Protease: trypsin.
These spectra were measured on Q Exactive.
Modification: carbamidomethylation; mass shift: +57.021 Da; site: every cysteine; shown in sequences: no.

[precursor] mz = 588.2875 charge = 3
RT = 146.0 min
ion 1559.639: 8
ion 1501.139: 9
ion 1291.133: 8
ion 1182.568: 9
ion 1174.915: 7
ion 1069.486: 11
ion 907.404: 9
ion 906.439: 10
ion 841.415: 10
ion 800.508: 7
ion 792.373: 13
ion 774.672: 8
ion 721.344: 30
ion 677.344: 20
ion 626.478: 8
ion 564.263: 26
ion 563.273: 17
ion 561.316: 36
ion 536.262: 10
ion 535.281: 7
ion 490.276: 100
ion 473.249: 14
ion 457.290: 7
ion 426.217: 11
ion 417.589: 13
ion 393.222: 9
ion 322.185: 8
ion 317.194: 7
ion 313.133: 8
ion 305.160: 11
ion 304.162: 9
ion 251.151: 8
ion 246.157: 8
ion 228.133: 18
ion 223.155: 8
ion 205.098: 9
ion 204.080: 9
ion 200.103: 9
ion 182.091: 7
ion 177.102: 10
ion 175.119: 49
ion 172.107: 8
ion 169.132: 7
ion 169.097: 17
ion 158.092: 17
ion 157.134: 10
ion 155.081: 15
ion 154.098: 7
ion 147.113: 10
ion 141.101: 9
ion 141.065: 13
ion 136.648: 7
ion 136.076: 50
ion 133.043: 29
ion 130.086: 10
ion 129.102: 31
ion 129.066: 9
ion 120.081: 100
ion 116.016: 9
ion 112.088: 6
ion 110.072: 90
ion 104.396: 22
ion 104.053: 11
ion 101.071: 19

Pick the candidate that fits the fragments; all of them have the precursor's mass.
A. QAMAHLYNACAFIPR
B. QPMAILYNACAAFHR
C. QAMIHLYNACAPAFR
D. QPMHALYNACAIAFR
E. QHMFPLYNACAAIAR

It's C: QAMIHLYNACAPAFR. Count of matched b and y ions: 2 for A, 1 for B, 10 for C, 5 for D and 2 for E.

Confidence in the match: very strong
Assignments:
m/z 120.081: Imm-F
m/z 490.276: y4
m/z 110.072: Imm-H
m/z 136.076: Imm-Y
m/z 175.119: y1
m/z 561.316: y5
m/z 721.344: y6
m/z 133.043: Imm-C(cam)
m/z 564.263: b5-NH3
m/z 677.344: b6-NH3
m/z 101.071: a1
m/z 169.097: int(AP)
m/z 563.273: b5-H2O
m/z 158.092: y1-NH3
m/z 473.249: y4-NH3
m/z 792.373: y7
m/z 1069.486: y9
m/z 426.217: b4-H2O
m/z 104.053: Imm-M
m/z 305.160: y2-NH3
m/z 141.101: int(AP-CO)
m/z 200.103: b2
m/z 393.222: y3
m/z 1182.568: y10
m/z 223.155: int(IH-CO)
m/z 172.107: a2
m/z 322.185: y2
m/z 313.133: b3-H2O
m/z 251.151: int(IH)
m/z 182.091: b2-H2O
m/z 112.088: Imm-R-NH3